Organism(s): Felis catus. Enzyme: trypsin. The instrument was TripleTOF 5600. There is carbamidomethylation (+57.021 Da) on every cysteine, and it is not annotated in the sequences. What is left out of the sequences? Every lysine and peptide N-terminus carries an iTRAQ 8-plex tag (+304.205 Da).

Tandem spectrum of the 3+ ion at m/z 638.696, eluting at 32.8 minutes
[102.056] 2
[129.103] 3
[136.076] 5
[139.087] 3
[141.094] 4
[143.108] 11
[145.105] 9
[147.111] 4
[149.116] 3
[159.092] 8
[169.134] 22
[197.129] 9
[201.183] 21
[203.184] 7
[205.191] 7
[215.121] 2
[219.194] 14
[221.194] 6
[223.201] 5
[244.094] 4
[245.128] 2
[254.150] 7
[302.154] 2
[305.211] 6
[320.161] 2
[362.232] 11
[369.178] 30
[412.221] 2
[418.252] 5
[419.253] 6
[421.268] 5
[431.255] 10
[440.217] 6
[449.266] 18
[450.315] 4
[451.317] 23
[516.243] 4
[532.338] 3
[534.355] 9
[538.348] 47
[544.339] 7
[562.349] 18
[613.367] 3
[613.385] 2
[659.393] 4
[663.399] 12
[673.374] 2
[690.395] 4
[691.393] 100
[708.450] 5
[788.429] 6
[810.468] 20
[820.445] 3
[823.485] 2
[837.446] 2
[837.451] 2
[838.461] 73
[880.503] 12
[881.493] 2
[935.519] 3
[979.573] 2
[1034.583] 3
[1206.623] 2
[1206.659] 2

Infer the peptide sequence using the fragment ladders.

Precursor neutral mass is 1913.066 Da (m/z 638.696, charge state 3+).

y series read C-terminus first; origin at water plus a proton (19.018):
y1 451.317: +432.299 = K(+304.21)
y2 538.348: +87.031 = S
y4 708.450: +170.102 = perhaps A + V, or G + L/I (order unknown)
y5 823.485: +115.035 = D
y6 880.503: +57.018 = G
y7 979.573: +99.070 = V
From the last y ion to the intact peptide (MH+): 934.50 = an unassigned stretch

b series, reading in from the N-terminus, initial value a proton (1.007):
b1 362.232: +361.225 = G with the terminal +304.21
b2 449.266: +87.034 = S
b3 562.349: +113.083 = L/I
b4 691.393: +129.044 = E
b5 838.461: +147.068 = F
b6 935.519: +97.058 = P
b7 1034.583: +99.064 = V
b9 1206.623: +172.040 = perhaps D + G (order unknown)

Putting the steps together: GSLEFPVGD(170.102 Da)SK. This is not a full sequence. L stands for leucine or isoleucine, which have the same mass.

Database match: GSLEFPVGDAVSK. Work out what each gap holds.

170.102 Da is AV, whose residues add up to 170.106.
Peptide mass: 1913.072 Da (calculated).

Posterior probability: 0.99
Annotation:
  102.056 Imm-E
  169.134 int. PV-CO
  197.129 int. PV
  244.094 int. GDA
  245.128 int. FP
  254.150 int. PVG
  305.211 intact tag
  362.232 b1
  369.178 int. PVGD
  421.268 a2
  431.255 b2-H2O
  440.217 int. PVGDA
  449.266 b2
  451.317 y1
  534.355 a3
  538.348 y2
  544.339 b3-H2O
  562.349 b3
  663.399 a4
  673.374 b4-H2O
  691.393 b4
  708.450 y4
  810.468 a5
  820.445 b5-H2O
  823.485 y5
  838.461 b5
  880.503 y6
  935.519 b6
  979.573 y7
  1034.583 b7
  1206.623 b9
  1206.659 y9-NH3